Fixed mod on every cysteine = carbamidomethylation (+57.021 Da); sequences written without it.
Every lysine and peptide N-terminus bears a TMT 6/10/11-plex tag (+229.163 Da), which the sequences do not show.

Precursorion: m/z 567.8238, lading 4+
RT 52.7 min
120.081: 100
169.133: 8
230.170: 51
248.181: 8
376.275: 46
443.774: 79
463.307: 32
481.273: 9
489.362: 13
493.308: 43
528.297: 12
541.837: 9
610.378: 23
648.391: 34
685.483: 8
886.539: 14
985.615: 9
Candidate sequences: {"KSPDVPVNFSEFSK": "confident"}
Modifications: only the fixed ones
Chemical formula: C96[13C]12H169N20[15N]3O29
Error: -4.8 ppm
Intensity explained: 88%
Backbone bonds with an ion: 7 of 13
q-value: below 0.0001
Species: Danio rerio
Measured neutral mass: 2267.266 Da
Stretches of unproven order: K1-D4, V7-N8, F9-E11
Ion assignments:
376.275	y1+ +K
463.307	y2+ +S
610.378	y3+ +F
886.539	b4+
443.774	b4++
985.615	b5+ +V
493.308	b5++
541.837	b6++ +P
648.391	b8++ +VN
120.081	imm. F
230.170	tag ion

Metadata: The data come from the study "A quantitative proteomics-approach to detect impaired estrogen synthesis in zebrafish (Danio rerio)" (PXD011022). The biological source of the sample is Danio rerio. The digest was prepared with trypsin. Spectra were acquired on Q Exactive.